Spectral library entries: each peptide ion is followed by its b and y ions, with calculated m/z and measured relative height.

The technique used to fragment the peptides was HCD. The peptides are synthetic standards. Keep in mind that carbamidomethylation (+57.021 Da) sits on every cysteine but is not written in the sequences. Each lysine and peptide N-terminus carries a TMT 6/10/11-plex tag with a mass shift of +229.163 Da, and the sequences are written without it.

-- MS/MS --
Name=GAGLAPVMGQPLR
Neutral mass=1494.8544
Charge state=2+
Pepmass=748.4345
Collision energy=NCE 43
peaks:
* 1209.677   6 y12
* 1138.640   8 y11
* 1111.613   6 b10
* 1081.619   4 y10
* 983.555   6 b9
* 968.535   14 y9
* 926.533   7 b8
* 897.497   26 y8
* 800.445   4 y7
* 795.493   27 b7
* 701.376   8 y6
* 696.424   8 b6
* 599.371   100 b5
* 570.336   10 y5
* 528.334   72 b4
* 513.314   2 y4
* 415.250   55 b3
* 385.256   26 y3
* 358.229   21 b2
* 288.203   2 y2
* 287.192   27 b1
* 175.119   47 y1

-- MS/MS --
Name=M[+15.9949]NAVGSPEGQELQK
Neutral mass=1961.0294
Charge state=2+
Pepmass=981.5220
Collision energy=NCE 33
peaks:
* 1585.838   7 y13
* 1471.795   8 y12
* 1400.758   18 y11
* 1301.690   78 y10
* 1244.668   20 y9
* 1216.583   5 b10
* 1157.636   100 y8
* 1060.584   5 y7
* 1031.503   14 b8
* 931.541   55 y6
* 874.520   7 y5
* 805.408   44 b6
* 746.461   27 y4
* 718.376   18 b5
* 661.354   50 b4
* 617.418   59 y3
* 579.322   8 y8 2+
* 562.286   49 b3
* 504.334   63 y2
* 491.249   12 b2
* 377.206   26 b1
* 376.276   90 y1

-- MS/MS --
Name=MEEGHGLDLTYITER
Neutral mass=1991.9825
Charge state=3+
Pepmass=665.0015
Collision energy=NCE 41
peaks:
* 1180.621   11 y10
* 1123.599   4 y9
* 1098.509   1 b8
* 1010.515   15 y8
* 895.488   19 y7
* 870.398   3 b6
* 813.376   4 b5
* 782.404   20 y6
* 681.357   15 y5
* 676.317   100 b4
* 619.296   37 b3
* 606.300   3 b9 2+
* 549.758   38 b8 2+
* 518.293   9 y4
* 492.245   5 b7 2+
* 490.253   23 b2
* 435.702   46 b6 2+
* 407.192   46 b5 2+
* 405.209   9 y3
* 361.211   12 b1
* 304.162   4 y2
* 175.119   31 y1

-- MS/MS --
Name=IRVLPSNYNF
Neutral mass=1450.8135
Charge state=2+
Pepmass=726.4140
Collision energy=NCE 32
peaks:
* 1286.742   4 b9
* 1172.699   11 b8
* 1109.574   2 y9
* 1009.636   27 b7
* 895.593   5 b6
* 854.404   1 y7
* 741.320   9 y6
* 711.508   23 b4
* 643.875   100 b9 2+
* 598.424   5 b3
* 586.853   57 b8 2+
* 505.321   58 b7 2+
* 499.355   5 b2
* 448.300   6 b6 2+
* 443.193   2 y3
* 404.784   5 b5 2+
* 343.254   2 b1
* 280.129   14 y2
* 166.086   6 y1

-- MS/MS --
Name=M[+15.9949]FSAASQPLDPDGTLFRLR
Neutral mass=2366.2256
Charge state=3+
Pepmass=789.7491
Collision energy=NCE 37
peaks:
* 1293.635   1 b10
* 1074.605   8 y9
* 996.021   1 y18 2+
* 968.471   4 b7
* 862.526   6 y7
* 840.412   3 b6
* 753.380   5 b5
* 700.388   4 y12 2+
* 682.343   6 b4
* 611.306   2 b3
* 591.373   1 y4
* 537.806   100 y9 2+
* 524.274   1 b2
* 489.280   2 y8 2+
* 431.767   68 y7 2+
* 377.206   3 b1
* 352.732   1 y5 2+
* 288.203   2 y2
* 175.119   9 y1

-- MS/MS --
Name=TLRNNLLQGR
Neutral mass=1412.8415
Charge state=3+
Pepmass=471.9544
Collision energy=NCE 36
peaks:
* 1054.657   7 b7
* 941.573   4 b6
* 828.489   3 b5
* 814.453   35 y7
* 714.446   3 b4
* 700.410   24 y6
* 620.372   44 b9 2+
* 600.403   3 b3
* 591.861   41 b8 2+
* 586.367   35 y5
* 542.323   13 y9 2+
* 527.832   57 b7 2+
* 485.781   3 y8 2+
* 473.283   100 y4
* 471.290   71 b6 2+
* 444.302   34 b2
* 414.748   56 b5 2+
* 360.199   78 y3
* 357.727   12 b4 2+
* 331.218   24 b1
* 300.705   32 b3 2+
* 237.145   3 y4 2+
* 232.140   28 y2
* 175.119   44 y1

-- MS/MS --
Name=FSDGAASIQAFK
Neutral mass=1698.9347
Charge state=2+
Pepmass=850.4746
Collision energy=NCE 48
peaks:
* 1121.652   2 y9
* 1106.568   5 b9
* 978.509   5 b8
* 922.556   3 y6
* 865.425   29 b7
* 778.393   39 b6
* 722.440   9 y4
* 707.356   59 b5
* 636.319   49 b4
* 594.381   20 y3
* 579.298   100 b3
* 523.344   28 y2
* 464.271   25 b2
* 377.239   55 b1
* 376.276   61 y1

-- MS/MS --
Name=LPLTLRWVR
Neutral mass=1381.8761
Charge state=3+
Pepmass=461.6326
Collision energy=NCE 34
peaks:
* 654.439   12 b4
* 604.889   31 b8 2+
* 555.355   19 b7 2+
* 553.391   31 b3
* 520.822   56 y8 2+
* 460.267   31 y3
* 365.230   6 y5 2+
* 343.254   100 b1
* 274.187   6 y2
* 175.119   75 y1